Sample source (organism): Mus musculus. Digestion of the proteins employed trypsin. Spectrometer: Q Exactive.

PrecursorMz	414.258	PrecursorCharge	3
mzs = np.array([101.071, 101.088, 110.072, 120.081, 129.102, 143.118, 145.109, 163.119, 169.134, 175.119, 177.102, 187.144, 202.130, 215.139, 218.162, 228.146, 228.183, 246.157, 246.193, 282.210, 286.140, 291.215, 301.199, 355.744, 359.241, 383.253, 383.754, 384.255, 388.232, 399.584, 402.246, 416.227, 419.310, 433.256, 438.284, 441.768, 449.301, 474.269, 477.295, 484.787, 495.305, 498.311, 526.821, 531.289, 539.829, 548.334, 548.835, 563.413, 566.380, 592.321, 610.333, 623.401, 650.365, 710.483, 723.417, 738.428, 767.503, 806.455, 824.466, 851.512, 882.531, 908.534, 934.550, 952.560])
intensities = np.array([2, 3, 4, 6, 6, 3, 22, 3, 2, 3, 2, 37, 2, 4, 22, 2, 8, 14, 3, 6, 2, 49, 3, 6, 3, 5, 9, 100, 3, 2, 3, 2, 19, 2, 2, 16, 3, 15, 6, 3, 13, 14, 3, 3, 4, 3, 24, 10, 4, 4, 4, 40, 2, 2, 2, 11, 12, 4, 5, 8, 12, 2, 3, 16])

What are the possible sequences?
  (+144.10)-TLDGFK(+144.10)K(+144.10), probability 0.99

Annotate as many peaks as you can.
384.255 (y4 2+), 291.215 (y1), 145.109 (intact tag), 218.162 (a1), 441.768 (y5 2+), 474.269 (b3), 246.157 (b1), 498.311 (y6 2+), 882.531 (y5), 767.503 (y4), 563.413 (y2), 355.744 (y3 2+), 477.295 (GFK(+144.10) internal), 120.081 (Imm-F), 282.210 (y2 2+), 592.321 (DGFK(+144.10) internal), 359.241 (b2), 531.289 (b4), 710.483 (y3), 433.256 (y5-NH3 2+), 286.140 (LDG internal)

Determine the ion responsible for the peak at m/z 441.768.
m/z: 441.768 | Ion: y5 2+ | Description: the last 5 residues (DGFKK), charge 2+

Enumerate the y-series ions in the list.
y1, y2, y3, y4, y5 and y6.